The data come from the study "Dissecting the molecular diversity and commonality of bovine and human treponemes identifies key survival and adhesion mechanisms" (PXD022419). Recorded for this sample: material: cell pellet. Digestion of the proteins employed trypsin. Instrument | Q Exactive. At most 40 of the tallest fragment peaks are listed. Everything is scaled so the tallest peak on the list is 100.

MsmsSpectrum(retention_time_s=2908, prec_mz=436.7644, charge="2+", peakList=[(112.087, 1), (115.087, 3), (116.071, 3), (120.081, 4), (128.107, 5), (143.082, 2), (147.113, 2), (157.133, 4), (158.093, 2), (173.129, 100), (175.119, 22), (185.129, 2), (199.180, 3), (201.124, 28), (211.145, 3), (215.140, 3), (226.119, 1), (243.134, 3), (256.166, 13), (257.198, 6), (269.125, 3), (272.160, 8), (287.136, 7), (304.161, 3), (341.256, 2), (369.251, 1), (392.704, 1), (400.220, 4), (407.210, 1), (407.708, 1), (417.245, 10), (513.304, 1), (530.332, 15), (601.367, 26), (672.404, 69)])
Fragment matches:
112.087 → immonium R-NH3
115.087 → internal-AA-CO
143.082 → internal-AA
157.133 → internal-LA-CO
158.093 → y1-NH3
173.129 → a2
175.119 → y1
185.129 → internal-LA
201.124 → b2
215.140 → internal-IE-CO
243.134 → internal-IE
256.166 → internal-LAA
272.160 → b3
287.136 → y2-NH3
304.161 → y2
369.251 → internal-LAAL
400.220 → y3-NH3
417.245 → y3
513.304 → y4-NH3
530.332 → y4
601.367 → y5
672.404 → y6
Shortlist:
  SLAALIER (confidence 99%)
Molecular formula: C38H69N11O12; Share of listed intensity explained: 90%; From protein: AAA family ATPase (FUT82_07775, A0A0B7GPG1); Neutral mass: 871.514 Da